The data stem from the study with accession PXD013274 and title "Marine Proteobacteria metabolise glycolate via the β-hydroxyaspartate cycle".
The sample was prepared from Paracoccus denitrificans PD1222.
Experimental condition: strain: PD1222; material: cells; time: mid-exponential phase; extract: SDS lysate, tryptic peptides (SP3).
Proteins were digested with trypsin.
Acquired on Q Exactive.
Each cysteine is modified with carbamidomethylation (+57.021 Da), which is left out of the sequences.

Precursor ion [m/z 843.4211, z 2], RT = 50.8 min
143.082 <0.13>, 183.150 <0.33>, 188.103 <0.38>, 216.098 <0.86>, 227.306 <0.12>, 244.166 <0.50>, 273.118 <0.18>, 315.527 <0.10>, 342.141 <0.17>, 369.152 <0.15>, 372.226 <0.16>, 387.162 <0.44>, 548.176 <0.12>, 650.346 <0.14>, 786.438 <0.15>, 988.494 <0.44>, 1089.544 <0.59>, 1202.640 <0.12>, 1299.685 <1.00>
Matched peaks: 188.103 a2+, 216.098 b2+, 244.166 y2+, 273.118 b3+, 369.152 b4-H2O+, 372.226 y4+, 387.162 b4+, 650.346 y13++, 786.438 y8+, 988.494 y10+, 1089.544 y11+, 1202.640 y12+, 1299.685 y13+
Peptide call: NTGNPLTSDTDVVGAPK (0.99)
Modifications: none | Molecular formula: C70H116N20O28 | Bonds covered: 9 of 16 | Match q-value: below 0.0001 | From protein: TonB-dependent siderophore receptor (Pden_3029, A1B6G8) | Residues: 592-608